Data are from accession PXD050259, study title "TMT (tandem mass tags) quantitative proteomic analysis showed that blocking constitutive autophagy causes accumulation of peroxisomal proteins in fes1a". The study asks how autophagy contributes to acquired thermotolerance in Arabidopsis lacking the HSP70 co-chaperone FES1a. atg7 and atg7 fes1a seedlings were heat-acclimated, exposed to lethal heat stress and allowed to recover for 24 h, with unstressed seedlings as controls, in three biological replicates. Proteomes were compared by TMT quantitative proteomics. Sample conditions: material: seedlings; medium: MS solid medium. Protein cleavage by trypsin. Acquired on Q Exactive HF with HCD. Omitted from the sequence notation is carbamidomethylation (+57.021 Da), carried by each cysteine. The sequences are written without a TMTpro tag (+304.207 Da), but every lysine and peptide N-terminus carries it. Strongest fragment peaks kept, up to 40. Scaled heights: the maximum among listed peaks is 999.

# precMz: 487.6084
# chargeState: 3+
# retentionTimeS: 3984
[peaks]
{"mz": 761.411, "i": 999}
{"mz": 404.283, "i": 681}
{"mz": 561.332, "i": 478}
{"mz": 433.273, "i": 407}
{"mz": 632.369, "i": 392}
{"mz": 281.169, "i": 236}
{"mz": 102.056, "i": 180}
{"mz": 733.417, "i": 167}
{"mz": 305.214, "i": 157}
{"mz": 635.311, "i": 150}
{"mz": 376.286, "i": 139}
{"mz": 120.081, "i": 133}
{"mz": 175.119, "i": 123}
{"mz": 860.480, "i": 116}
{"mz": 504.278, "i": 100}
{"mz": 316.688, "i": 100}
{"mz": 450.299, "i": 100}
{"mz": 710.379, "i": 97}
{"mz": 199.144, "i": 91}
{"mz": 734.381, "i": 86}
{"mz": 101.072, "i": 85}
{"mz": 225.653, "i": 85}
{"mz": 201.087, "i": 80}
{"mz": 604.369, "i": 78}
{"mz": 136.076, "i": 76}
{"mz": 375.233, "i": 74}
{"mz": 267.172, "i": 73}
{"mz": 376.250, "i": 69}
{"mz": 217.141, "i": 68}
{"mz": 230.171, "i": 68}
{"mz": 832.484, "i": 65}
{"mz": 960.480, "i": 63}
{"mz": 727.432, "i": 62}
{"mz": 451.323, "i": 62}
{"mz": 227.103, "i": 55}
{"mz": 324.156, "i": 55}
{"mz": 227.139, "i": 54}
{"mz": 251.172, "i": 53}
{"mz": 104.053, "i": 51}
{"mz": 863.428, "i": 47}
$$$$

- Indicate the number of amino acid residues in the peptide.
  10 residues long.

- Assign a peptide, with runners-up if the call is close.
  VPPEVMESIR (very high, 99%)

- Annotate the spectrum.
  m/z 404.283: b1
m/z 102.056: immonium E
m/z 305.214: tag ion
m/z 635.311: y5
m/z 376.286: a1
m/z 175.119: y1
m/z 504.278: y4
m/z 734.381: y6
m/z 375.233: y3
m/z 960.480: y8
m/z 727.432: b4
m/z 324.156: PPE internal
m/z 104.053: immonium M
m/z 863.428: y7

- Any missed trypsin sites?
  Zero.

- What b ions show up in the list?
  b1 and b4.

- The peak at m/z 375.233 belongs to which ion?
  The identity of the m/z 375.233 peak is y3: the last 3 residues (SIR), charge 1+.

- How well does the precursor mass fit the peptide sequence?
  That is an error of +0.3 ppm, since the calculated m/z is 487.6083.